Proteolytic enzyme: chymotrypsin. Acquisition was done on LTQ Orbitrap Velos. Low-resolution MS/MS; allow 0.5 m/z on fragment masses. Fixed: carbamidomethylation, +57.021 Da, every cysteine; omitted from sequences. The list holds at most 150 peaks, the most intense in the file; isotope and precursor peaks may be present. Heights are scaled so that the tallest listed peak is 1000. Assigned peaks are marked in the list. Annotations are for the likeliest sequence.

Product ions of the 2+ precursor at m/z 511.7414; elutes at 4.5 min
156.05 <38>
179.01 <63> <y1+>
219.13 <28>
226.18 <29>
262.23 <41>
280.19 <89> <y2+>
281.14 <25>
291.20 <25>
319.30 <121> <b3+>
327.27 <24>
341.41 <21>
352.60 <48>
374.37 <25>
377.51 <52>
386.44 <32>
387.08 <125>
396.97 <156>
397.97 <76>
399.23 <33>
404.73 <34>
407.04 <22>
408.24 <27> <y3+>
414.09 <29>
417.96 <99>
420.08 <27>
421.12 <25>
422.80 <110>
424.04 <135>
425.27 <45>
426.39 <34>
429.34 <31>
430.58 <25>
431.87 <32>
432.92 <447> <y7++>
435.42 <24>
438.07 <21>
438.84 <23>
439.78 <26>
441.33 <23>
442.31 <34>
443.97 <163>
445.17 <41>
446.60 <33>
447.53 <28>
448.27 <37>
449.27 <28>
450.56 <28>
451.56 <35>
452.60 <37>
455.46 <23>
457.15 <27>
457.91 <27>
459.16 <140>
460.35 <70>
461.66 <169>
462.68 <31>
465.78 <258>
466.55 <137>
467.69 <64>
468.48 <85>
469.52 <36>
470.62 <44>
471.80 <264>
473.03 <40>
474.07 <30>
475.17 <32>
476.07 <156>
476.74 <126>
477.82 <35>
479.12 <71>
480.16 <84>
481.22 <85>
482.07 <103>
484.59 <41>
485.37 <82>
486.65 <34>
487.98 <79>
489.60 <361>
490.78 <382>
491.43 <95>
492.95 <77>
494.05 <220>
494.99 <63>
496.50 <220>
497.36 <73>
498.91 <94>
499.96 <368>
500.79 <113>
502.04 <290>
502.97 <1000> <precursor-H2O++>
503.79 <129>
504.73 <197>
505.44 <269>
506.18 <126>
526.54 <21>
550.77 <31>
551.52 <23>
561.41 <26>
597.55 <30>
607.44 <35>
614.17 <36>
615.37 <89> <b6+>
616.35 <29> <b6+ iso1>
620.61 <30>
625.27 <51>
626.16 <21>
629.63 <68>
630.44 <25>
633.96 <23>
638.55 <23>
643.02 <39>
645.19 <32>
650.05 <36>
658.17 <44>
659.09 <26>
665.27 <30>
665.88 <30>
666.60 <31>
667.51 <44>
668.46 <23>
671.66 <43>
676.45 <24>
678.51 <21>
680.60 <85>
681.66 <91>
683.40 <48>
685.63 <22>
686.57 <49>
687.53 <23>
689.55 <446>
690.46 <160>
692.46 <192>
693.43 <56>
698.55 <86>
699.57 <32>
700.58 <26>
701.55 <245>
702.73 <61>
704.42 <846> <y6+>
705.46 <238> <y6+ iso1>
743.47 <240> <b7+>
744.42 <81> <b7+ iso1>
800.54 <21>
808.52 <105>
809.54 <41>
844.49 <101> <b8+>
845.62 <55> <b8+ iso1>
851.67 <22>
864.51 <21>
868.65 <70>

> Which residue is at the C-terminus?
It is cysteine (C).

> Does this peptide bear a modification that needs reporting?
No, none.

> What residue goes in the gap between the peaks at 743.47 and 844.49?
Measured gap 101.02 versus residue mass 101.05: a match to threonine (T).

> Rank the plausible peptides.
1. TGCPKAKTC [very strong]

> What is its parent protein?
T-complex protein 1 subunit eta (CCT7, Q99832), residues 362 to 370.